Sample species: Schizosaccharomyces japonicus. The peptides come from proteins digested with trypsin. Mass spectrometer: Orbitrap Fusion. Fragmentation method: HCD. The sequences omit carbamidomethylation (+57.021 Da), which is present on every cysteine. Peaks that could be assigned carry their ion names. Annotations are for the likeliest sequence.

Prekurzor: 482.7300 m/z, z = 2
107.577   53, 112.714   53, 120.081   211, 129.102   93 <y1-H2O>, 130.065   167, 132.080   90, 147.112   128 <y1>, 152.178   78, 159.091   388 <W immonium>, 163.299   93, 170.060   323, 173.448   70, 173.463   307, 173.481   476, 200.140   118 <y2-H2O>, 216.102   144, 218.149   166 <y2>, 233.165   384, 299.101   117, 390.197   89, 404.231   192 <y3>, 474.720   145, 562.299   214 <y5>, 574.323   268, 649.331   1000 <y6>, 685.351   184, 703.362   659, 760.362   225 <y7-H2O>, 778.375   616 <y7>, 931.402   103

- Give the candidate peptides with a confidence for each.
  * WESSAWAK	0.99

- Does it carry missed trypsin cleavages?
  None were missed.

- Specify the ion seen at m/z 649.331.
  At m/z 649.331 the ion is y6, which denotes the last 6 residues (SSAWAK), charge 1+.

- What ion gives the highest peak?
  m/z 649.331: y6, the last 6 residues (SSAWAK), charge 1+.